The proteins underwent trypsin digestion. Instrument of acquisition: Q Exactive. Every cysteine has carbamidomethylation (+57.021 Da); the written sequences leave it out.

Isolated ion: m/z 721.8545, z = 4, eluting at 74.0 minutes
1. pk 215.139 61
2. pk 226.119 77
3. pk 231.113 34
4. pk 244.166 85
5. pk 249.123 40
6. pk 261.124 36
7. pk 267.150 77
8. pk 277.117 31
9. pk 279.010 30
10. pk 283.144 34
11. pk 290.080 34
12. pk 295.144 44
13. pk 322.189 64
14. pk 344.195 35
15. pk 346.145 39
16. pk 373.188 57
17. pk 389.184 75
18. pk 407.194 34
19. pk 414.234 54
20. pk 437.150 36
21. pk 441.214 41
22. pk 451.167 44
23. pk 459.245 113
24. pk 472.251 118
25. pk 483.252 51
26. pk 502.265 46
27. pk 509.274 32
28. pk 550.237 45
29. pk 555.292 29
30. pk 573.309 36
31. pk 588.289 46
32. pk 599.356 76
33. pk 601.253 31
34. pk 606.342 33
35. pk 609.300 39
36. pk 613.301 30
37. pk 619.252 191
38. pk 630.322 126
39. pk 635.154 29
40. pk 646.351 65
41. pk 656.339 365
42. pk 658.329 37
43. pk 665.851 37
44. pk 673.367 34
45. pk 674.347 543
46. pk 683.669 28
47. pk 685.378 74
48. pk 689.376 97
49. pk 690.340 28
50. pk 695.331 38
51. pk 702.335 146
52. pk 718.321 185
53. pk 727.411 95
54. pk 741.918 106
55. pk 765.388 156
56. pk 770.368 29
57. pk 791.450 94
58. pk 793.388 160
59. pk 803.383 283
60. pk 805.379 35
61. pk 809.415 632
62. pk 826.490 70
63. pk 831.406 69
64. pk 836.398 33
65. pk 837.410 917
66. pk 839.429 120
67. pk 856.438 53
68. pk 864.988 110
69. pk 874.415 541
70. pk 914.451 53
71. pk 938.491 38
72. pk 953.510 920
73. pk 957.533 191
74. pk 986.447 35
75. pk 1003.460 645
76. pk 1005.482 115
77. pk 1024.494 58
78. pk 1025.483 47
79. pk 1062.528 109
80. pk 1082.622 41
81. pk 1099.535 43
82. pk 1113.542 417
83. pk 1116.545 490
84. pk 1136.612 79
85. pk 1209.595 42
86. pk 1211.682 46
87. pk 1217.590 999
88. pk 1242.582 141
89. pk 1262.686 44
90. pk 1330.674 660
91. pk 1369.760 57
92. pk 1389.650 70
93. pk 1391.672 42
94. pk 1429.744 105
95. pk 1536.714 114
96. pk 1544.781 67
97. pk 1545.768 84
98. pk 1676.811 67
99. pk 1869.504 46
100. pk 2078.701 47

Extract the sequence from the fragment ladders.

The neutral mass of the precursor (m/z 721.8545, 4+) is 2883.389 Da.

y ladder, read from the C-terminal end, beginning with water plus a proton (19.018):
y2 322.189: +303.171 = possibly F + R
y3 459.245: +137.056 = H
y4 588.289: +129.044 = E
y5 702.335: +114.046 = N
y6 803.383: +101.048 = T
y7 874.415: +71.032 = A
y8 1003.460: +129.045 = E
y9 1116.545: +113.085 = L/I
y10 1217.590: +101.045 = T
y11 1330.674: +113.084 = L/I
y12 1429.744: +99.070 = V
y13 1544.781: +115.037 = D
MH+ minus the last y ion: 1339.62 = a gap (residues unknown)

The b series goes from the N-terminus, and its starting value is a proton (1.007):
b 472.251: +471.244 = a gap (residues unknown)
b 573.309: +101.058 = T
b 674.347: +101.038 = T
b 837.410: +163.063 = Y
b 1062.528: +225.118 = possibly P + Q
b 1209.595: +147.067 = F

Joining the ladders at b 1209.595 and y 1544.781: 131.03 = M

These steps get as far as [471.244]TTY[225.118]FMDVLTLEATNEH[303.171], leaving the gaps open. Each L may be isoleucine.

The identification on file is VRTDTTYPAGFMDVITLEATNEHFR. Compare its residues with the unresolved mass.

471.244: VRTD, 471.244 by calculation
225.118: PAG, 225.111 by calculation
303.171: FR, 303.170 by calculation
Total: 2883.386 Da calculated, 2883.389 Da from the precursor.

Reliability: very strong, 99%
Annotated peaks: 322.189: y2 | 459.245: y3 | 588.289: y4 | 702.335: y5 | 803.383: y6 | 874.415: y7 | 1003.460: y8 | 1116.545: y9 | 1217.590: y10 | 609.300: y10^2 | 1330.674: y11 | 665.851: y11^2 | 1429.744: y12 | 1544.781: y13 | 1024.494: y18^2 | 472.251: b4 | 573.309: b5 | 674.347: b6 | 837.410: b7 | 1062.528: b10 | 1209.595: b11 | 986.447: y8-NH3 | 1099.535: y9-NH3 | 555.292: b5-H2O | 656.339: b6-H2O | 1536.714: b14-H2O | 646.351: a6 | 809.415: a7 | 215.139: int(IT) | 226.119: int(PAG) | 261.124: int(YP) | 346.145: int(MDV) | 373.188: int(PAGF) | 389.184: int(YPAG) | 451.167: int(GFMD) | 619.252: int(PAGFMD)